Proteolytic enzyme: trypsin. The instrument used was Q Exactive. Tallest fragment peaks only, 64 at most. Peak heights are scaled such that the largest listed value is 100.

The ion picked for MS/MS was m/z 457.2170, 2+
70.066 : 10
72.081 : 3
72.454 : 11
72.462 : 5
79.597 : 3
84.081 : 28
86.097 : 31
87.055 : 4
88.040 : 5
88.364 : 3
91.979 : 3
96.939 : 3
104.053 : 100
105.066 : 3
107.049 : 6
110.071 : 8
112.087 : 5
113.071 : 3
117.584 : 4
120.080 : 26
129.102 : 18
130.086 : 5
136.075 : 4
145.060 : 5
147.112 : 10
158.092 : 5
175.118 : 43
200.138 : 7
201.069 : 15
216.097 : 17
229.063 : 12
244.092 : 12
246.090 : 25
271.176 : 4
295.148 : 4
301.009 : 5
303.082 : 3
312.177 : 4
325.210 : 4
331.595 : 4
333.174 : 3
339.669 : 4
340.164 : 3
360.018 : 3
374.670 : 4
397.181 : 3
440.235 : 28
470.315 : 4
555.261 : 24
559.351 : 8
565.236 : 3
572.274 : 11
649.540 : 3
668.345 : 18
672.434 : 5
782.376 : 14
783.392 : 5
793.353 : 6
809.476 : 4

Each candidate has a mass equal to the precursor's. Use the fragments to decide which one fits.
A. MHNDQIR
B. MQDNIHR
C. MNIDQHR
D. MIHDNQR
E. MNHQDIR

The answer is MNIDQHR, option C.

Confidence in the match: 99%
Matched peaks: 86.097 immonium L/I | 87.055 immonium N | 88.040 immonium D | 104.053 immonium M | 110.071 immonium H | 112.087 immonium R-NH3 | 158.092 y1-NH3 | 175.118 y1 | 216.097 int. DQ-CO | 229.063 b2-NH3 | 244.092 int. DQ | 246.090 b2 | 295.148 y2-NH3 | 312.177 y2 | 440.235 y3 | 555.261 y4 | 668.345 y5